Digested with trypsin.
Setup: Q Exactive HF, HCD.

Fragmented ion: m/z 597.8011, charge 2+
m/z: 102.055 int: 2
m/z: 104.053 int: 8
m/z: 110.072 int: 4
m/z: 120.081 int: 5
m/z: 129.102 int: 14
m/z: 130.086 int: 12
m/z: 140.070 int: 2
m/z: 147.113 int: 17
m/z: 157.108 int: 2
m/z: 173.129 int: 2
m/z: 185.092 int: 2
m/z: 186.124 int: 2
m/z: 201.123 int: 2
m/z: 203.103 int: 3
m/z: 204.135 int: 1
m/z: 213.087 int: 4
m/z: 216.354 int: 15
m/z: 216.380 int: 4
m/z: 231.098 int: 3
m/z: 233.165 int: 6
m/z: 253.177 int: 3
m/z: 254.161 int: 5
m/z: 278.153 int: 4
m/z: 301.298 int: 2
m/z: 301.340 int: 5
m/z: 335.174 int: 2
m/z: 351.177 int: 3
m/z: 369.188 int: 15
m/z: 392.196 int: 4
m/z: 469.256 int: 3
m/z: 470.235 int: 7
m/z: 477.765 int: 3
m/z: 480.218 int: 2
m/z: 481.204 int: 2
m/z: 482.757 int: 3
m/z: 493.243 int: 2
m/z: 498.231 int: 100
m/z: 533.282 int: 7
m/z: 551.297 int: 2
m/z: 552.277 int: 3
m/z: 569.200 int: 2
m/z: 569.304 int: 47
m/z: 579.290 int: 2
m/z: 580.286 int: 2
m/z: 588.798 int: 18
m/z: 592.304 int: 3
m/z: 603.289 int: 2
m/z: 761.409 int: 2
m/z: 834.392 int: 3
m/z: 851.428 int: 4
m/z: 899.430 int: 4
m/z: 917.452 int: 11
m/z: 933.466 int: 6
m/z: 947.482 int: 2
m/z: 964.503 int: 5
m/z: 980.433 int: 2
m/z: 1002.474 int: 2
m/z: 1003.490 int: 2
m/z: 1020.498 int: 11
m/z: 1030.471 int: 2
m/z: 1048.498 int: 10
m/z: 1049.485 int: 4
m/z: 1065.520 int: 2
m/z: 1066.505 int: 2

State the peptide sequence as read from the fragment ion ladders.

A precursor at m/z 597.8011 with charge 2+ means a neutral mass of 1193.588 Da.

In the y series, reading runs from the C-terminus and begins at water plus a proton (19.018):
y1 147.113: +128.095 = K
y2 278.153: +131.040 = M
y3 335.174: +57.021 = G
y4 392.196: +57.022 = G
y5 493.243: +101.047 = T
y6 592.304: +99.061 = V
y8 851.428: +259.124 = perhaps C + R, or K + M (order unknown)
y9 964.503: +113.075 = L/I
Mass difference, last y ion to MH+: 230.09 = perhaps E + T, or M + V (order unknown)

For the b series, read from the N-terminus and start from a proton (1.007):
b2 231.098: +230.091 = perhaps E + T, or M + V (order unknown)
b(n) 603.289: +372.191 = unidentified residues
b(n) 917.452: +314.163 = perhaps K + W (order unknown)
b(n) 1048.498: +131.046 = M
Spacing between the final b ion and MH+ minus water: 128.09 = K

Sequence with mass gaps: [230.091 Da]L[259.124 Da]VTGGMK. L stands for leucine or isoleucine, which have the same mass.

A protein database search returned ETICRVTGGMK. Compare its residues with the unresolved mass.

Gap 230.091 -> ET (230.090)
Gap 259.124 -> CR (259.110)
The peptide's calculated mass is 1193.590 Da.

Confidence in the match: 0.99
Assigned peaks: y1 147.11, y2 278.15, y3 335.17, y4 392.20, y5 493.24, y6 592.30, y8 851.43, y9 964.50, y9 2+ 482.76, y10 2+ 533.28, b2 231.10, b5 603.29, b9 917.45, b10 1048.50, y1-H2O 129.10, y1-NH3 130.09, y8-NH3 834.39, y9-NH3 947.48, b2-H2O 213.09, b9-H2O 899.43, b10-H2O 1030.47, a1 102.06, a2 203.10, a10 1020.50, precursor-H2O 2+ 588.80, imm M 104.05